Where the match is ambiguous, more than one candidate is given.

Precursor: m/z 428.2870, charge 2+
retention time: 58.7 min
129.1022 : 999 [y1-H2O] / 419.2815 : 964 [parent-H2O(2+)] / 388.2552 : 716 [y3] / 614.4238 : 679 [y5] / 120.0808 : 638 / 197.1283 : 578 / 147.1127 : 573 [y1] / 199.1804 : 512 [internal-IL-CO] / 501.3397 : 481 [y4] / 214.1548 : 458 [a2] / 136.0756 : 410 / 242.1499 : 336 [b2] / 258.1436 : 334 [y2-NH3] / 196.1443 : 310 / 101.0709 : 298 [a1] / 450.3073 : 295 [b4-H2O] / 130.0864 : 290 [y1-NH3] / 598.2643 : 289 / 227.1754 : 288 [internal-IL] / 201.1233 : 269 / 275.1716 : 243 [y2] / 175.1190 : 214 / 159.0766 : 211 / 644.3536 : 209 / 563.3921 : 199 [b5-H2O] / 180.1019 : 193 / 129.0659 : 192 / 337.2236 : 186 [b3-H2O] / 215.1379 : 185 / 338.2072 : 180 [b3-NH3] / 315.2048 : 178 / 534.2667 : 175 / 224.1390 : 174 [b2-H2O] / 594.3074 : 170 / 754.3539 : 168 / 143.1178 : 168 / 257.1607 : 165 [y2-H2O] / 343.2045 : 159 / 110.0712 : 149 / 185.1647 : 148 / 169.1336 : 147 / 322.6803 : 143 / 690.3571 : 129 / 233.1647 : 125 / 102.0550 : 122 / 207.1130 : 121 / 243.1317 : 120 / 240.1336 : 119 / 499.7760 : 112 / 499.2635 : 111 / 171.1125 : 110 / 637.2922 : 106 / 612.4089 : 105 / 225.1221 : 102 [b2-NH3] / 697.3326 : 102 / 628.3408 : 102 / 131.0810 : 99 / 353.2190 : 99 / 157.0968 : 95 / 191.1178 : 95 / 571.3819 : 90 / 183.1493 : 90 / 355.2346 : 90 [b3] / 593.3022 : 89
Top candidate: QILILQK (probable, 90%)
Modified residues: none
Elemental formula: C40H74N10O10
Monoisotopic mass: 854.5589 Da
Error: +0.6 ppm
Matched intensity: 53%
Neutral mass: 854.559 Da
Residues whose order the peaks leave open: Q1-I2

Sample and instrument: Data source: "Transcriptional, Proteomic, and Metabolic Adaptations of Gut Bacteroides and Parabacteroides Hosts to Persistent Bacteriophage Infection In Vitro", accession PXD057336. enzyme=trypsin. The instrument was Orbitrap Exploris 480, and the fragmentation method was HCD.